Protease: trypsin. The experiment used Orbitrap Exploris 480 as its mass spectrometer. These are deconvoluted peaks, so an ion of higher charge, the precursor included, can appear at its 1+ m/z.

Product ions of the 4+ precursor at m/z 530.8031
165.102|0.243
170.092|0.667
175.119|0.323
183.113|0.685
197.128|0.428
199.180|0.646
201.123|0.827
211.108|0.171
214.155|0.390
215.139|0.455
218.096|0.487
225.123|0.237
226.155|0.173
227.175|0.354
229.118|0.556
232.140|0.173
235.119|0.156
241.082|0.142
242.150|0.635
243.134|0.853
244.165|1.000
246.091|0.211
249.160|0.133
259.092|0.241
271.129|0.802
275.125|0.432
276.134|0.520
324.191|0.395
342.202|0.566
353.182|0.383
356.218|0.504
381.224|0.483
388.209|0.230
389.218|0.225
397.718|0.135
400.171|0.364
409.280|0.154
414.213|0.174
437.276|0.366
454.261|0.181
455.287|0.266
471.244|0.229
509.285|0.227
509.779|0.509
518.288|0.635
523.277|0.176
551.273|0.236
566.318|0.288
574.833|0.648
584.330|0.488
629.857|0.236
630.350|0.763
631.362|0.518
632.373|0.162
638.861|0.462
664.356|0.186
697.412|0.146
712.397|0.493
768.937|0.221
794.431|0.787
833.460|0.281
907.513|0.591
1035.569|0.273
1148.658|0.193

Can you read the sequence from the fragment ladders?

The precursor ion at m/z 530.8031 carries charge 4+, so its neutral mass is 2119.183 Da.

We read the y series from the C-terminus, starting from water plus a proton (19.018):
y2 244.165: +225.147 = a mass that would fit K + P
y3 381.224: +137.059 = H
y4 518.288: +137.064 = H
y5 631.362: +113.074 = L/I
y6 794.431: +163.069 = Y
y7 907.513: +113.082 = L/I
y8 1035.569: +128.056 = Q
y9 1148.658: +113.089 = L/I
From the last y ion to the whole peptide (MH+): 971.53 = a stretch of undetermined residues

For the b series, read from the N-terminus and start from a proton (1.007):
b2 229.118: +228.111 = a mass that would fit D + L/I, or E + V, or M + P
b3 342.202: +113.084 = L/I
b4 455.287: +113.085 = L/I
b5 584.330: +129.043 = E
b6 697.412: +113.082 = L/I

Across the two ladders, b 697.412 to the complement of y 1148.658: 275.13 = a mass that would fit F + Q, or K + M(+15.99)

From these steps alone: <gap 228.111>LLEL<gap 275.13>LQLYLHH<gap 225.147>. I and L are not distinguished.

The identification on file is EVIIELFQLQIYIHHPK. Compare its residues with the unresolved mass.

228.111: EV, 228.111 by calculation
275.13: FQ, 275.127 by calculation
225.147: PK, 225.148 by calculation
The peptide's calculated mass is 2119.183 Da.

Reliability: 99%
Labelled peaks:
244.165: y_2
381.224: y_3
518.288: y_4
631.362: y_5
794.431: y_6
397.718: y_6++
907.513: y_7
454.261: y_7++
1035.569: y_8
1148.658: y_9
574.833: y_9++
638.861: y_10++
712.397: y_11++
768.937: y_12++
833.460: y_13++
229.118: b_2
342.202: b_3
455.287: b_4
584.330: b_5
697.412: b_6
226.155: y_2-H2O
509.779: y_8-NH3++
630.350: y_10-NH3++
211.108: b_2-H2O
324.191: b_3-H2O
437.276: b_4-H2O
566.318: b_5-H2O
201.123: a_2
199.180: int II-CO
214.155: int QL-CO
215.139: int IE-CO
225.123: int IE-H2O
227.175: int II
235.119: int HP
242.150: int QL
243.134: int IE
275.125: int HH
276.134: int FQ
356.218: int IIE
388.209: int IHH
389.218: int LFQ
414.213: int YIH
551.273: int YIHH